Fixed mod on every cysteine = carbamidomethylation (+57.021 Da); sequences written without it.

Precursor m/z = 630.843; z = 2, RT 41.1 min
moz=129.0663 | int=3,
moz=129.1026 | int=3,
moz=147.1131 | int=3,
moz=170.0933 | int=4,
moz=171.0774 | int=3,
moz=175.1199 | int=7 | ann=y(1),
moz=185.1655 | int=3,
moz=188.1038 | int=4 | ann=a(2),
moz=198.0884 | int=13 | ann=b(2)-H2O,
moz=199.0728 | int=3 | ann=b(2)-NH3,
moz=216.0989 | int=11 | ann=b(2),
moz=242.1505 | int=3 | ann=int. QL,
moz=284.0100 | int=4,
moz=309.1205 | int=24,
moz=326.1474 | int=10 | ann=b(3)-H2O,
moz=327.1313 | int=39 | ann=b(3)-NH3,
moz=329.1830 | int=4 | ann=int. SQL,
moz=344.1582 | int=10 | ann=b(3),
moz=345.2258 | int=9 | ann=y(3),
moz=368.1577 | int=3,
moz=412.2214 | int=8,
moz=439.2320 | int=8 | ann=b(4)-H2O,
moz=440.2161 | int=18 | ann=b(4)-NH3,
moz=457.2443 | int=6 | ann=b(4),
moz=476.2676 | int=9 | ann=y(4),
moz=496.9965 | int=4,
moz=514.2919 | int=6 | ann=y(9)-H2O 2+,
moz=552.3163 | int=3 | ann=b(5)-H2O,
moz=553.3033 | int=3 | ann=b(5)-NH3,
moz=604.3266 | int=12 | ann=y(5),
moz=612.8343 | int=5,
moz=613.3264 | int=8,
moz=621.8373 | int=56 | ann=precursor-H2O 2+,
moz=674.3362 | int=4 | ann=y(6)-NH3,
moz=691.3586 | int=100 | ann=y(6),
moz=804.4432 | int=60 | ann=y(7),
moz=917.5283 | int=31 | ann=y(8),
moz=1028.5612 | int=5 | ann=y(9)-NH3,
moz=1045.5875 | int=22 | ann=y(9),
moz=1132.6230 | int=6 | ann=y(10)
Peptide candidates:
- QSQLISQMGIR (99%)
Chemical formula: C52H93N17O17S | Protein: TOX high mobility group box family member 2 (TOX2, Q96NM4) | Residues: 182-192 | Order not fixed by the main ion series: G9-I10

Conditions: The origin of the sample is Homo sapiens. Fragmentation by HCD.